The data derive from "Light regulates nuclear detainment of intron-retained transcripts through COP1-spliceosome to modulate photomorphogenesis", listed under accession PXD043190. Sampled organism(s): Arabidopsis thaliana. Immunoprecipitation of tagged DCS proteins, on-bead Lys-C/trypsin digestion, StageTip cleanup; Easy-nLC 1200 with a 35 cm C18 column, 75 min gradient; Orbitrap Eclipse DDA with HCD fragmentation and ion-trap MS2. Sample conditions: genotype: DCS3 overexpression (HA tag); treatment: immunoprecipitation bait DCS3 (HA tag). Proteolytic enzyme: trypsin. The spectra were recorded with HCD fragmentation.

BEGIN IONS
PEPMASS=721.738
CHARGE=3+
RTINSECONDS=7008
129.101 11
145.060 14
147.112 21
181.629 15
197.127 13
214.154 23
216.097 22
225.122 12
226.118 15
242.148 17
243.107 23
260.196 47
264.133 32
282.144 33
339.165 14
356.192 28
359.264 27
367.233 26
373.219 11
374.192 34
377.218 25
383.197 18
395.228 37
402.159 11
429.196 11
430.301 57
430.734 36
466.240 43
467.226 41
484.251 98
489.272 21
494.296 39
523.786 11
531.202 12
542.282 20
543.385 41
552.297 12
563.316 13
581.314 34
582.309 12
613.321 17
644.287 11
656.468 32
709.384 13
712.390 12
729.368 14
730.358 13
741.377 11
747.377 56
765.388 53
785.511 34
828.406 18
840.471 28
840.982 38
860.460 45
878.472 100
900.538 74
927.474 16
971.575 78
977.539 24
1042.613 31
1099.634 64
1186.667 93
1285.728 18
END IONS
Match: QLGGQPPSIVSGAADEILAVLK
Reliability: secure
Competing matches: n/a
Monoisotopic mass: 2162.1947 Da; Intensity explained: 72%; Cleavages seen: 17 of 21; Observed mass: 2162.192 Da; Stretches of unproven order: Q1-L2, P6-S8
Annotation: y_1-H2O at 129.101; int SG at 145.060; y_1 at 147.112; a_2 at 214.154; int SGA at 216.097; b_2-NH3 at 225.122; int QP at 226.118; b_2 at 242.148; int GGQ at 243.107; y_2 at 260.196; b_3-NH3 at 282.144; b_4-NH3 at 339.165; b_4 at 356.192; y_3 at 359.264; int PPSI at 395.228; int ADEI at 429.196; y_4 at 430.301; b_5-H2O at 466.240; b_5-NH3 at 467.226; b_5 at 484.251; int PPSIV at 494.296; y_5 at 543.385; y_6 at 656.468; b_8-H2O at 747.377; b_8 at 765.388; y_7 at 785.511; b_9-H2O at 860.460; b_9 at 878.472; y_8 at 900.538; y_9 at 971.575; b_10 at 977.539; y_10 at 1042.613; y_11 at 1099.634; y_12 at 1186.667; y_13 at 1285.728